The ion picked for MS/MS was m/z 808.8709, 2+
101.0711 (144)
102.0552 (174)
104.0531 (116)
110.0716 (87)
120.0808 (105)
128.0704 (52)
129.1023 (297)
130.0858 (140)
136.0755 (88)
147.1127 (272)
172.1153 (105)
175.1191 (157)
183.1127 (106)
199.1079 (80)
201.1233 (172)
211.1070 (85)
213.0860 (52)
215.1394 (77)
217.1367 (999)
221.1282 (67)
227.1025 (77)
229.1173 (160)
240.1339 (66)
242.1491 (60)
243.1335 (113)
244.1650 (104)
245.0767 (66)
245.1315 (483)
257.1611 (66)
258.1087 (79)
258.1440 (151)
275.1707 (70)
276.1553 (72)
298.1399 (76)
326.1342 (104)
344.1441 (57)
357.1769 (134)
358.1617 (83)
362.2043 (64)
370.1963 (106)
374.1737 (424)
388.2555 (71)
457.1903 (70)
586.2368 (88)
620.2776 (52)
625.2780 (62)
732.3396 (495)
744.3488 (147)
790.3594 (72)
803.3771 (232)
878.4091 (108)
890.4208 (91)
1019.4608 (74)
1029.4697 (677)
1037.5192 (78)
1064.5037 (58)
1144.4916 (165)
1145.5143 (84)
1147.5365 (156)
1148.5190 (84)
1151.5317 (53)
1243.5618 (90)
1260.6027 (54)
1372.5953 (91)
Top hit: MIEVDPEAPTEEEK (confidence 99%)
Mods: none
Formula: C68H109N15O28S
Theoretical neutral mass: 1615.7287 Da
Precursor mass error: -0.9 ppm
Intensity explained: 66%
Bonds covered: 8 of 13
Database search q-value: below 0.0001
Protein's organism: Homo sapiens
Residues the ladder does not order: M1-I2, P6-E7, P9-E12
Identified fragments:
mz,ion
217.1367,a2
1029.4697,y9
732.3396,y6
245.1315,b2
374.1737,b3
129.1023,y1-H2O
147.1127,y1
803.3771,y7
102.0552,imm. E
201.1233,int EV-CO
1144.4916,y10
229.1173,int EV
258.1440,y2-H2O
130.0858,y1-NH3
104.0531,imm. M
243.1335,int IE
326.1342,int EVD-H2O
1243.5618,y11
586.2368,int PTEEE
211.1070,int EV-H2O
199.1079,int PT
227.1025,int PE
215.1394,int IE-CO
298.1399,int PEA
276.1553,y2
457.1903,int PTEE
625.2780,int PEAPTE
344.1441,int EVD
213.0860,int DP

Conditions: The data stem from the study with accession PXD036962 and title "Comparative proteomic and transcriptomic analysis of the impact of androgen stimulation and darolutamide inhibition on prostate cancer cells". Sample source (organism): Homo sapiens. Sample conditions: strain: VCaP; material: prostate cancer cell line. The proteins had been digested by trypsin. Fragmentation: HCD; instrument: Q Exactive Plus.